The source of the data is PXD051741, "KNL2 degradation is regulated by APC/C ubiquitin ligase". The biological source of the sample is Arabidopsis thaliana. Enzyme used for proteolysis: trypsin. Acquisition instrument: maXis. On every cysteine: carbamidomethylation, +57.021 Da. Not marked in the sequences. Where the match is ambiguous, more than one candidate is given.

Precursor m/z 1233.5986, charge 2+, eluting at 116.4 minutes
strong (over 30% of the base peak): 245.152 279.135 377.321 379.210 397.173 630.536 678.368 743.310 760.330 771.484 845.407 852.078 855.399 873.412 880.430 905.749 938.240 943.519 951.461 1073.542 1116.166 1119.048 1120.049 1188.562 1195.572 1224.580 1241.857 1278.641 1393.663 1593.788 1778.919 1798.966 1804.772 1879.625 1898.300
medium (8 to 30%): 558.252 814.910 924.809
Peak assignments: 678.37 y6, 880.43 y8 +SD, 951.46 y9 +A, 1278.64 y12 +VEV, 1393.66 y13 +D, 1593.79 y15 +TV, 558.25 b6, 760.33 b8 +MA, 873.41 b9 +I, 1073.54 b11 +TV, 1188.56 b12 +D, 743.31 b8-NH3, 855.40 b9-H2O, 1224.58 p-H2O++
Candidate: IDGSGQMAITVDVEVASDTPHPAR, 0.90
Mods: none
Elemental formula: C103H168N30O38S
Theoretical neutral mass: 2465.1857 Da
Precursor error: -1.2 ppm
Intensity explained: 42%
Bond coverage: 8 of 23
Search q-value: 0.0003
Protein: Beta-galactosidase (lacZ, P00722)
Location: 859-882
Organism: Escherichia coli